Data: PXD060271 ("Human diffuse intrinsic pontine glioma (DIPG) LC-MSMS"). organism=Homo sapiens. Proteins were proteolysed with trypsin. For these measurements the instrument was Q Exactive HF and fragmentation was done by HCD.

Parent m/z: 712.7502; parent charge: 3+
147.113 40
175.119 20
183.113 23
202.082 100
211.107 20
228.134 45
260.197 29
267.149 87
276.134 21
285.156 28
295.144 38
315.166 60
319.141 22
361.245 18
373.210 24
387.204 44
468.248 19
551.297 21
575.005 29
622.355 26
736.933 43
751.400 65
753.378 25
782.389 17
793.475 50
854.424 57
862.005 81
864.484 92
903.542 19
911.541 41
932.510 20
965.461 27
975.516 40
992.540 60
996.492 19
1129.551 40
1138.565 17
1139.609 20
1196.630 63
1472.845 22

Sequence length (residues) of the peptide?
19 residues.

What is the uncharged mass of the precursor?
2135.229 Da = 3 × (m/z − 1.00728).

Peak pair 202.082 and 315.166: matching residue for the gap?
Measured gap 113.084 versus residue mass 113.084: a match to leucine or isoleucine (L/I).

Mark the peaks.
147.113 is y1 +K, 260.197 is y2 +L, 1472.845 is y13, 736.933 is y13^2, 793.475 is y14^2 +I, 862.005 is y15^2 +H, 911.541 is y16^2 +V, 202.082 is b2 +SN, 315.166 is b3 +I, 551.297 is b5 +VH, 267.149 is b5-H2O^2, 228.134 is int. NI

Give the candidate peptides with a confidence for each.
SNIVHISNLVRPFTLGQLK
Confidence in the match: 99%

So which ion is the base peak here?
m/z 202.082: b2, the first 2 residues (SN), charge 1+.

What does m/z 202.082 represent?
m/z 202.082 is assigned as b2, that is, the first 2 residues (SN), charge 1+.

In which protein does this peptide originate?
Apoptotic chromatin condensation inducer in the nucleus (ACIN1, Q9UKV3), residues 1011 to 1029.

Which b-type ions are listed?
b2, b3 and b5.